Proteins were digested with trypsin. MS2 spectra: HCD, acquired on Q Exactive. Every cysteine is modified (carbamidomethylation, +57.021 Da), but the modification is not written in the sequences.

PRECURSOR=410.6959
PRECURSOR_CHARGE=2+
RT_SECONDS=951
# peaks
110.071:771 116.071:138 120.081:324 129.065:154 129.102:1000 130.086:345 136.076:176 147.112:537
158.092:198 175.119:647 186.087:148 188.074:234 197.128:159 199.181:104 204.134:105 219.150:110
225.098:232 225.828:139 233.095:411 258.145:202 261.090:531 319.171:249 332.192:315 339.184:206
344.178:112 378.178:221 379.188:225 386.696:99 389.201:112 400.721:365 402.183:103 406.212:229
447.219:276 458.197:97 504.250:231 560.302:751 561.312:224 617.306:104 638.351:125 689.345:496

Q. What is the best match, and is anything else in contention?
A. MEIDGQK
Chance of being right: 98%

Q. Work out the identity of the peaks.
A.
y1-H2O 129.102
y5 560.302
y1 147.112
b2 261.090
y6 689.345
a2 233.095
y1-NH3 130.086
y3 332.192
y4 447.219
y2-NH3 258.145
p-NH3²⁺ 402.183

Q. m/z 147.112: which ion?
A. The m/z 147.112 peak is y1, meaning the last residue (K), charge 1+.

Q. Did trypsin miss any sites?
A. It has none.

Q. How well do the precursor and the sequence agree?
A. Using the theoretical m/z of 410.6971, one obtains an error of -2.9 ppm.